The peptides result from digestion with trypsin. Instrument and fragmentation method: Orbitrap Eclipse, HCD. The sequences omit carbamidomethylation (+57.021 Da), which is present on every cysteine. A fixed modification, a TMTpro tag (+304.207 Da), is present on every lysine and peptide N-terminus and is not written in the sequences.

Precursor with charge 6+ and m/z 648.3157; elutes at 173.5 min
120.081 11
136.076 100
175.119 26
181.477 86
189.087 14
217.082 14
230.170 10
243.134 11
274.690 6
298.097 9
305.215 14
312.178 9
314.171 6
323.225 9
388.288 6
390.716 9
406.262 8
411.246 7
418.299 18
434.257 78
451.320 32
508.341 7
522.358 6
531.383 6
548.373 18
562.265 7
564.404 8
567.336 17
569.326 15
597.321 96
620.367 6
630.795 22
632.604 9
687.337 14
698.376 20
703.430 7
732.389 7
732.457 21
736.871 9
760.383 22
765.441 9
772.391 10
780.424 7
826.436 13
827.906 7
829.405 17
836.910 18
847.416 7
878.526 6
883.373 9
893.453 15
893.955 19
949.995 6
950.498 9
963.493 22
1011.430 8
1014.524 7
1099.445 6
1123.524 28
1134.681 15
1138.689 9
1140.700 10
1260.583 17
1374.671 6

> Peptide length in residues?
Peptide length = 30 residues.

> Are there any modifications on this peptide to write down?
No, there is none to report.

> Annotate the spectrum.
136.08 immonium Y, 175.12 y1, 189.09 int(SE-CO), 217.08 int(SE), 243.13 int(LE), 298.10 int(HC), 305.22 cleaved tag, 312.18 y2, 314.17 int(LEA), 406.26 a1, 411.25 y3, 434.26 b1, 562.27 y9(2+), 567.34 y5, 569.33 a2, 597.32 b2, 630.80 y10(2+), 687.34 y11(2+), 698.38 y6, 732.39 a3, 736.87 y12(2+), 760.38 b3, 772.39 y13(2+), 826.44 y7, 827.91 y14-H2O(2+), 829.41 b4-H2O, 836.91 y14(2+), 847.42 b4, 893.45 y15(2+), 893.96 y15(2+)+i, 950.00 y16(2+), 950.50 y16(2+)+i, 963.49 y8, 1123.52 y9, 1260.58 y10

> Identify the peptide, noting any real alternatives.
EYYSEADASHCIQQILEAVLHCHQMGVVHR
P(correct): 99%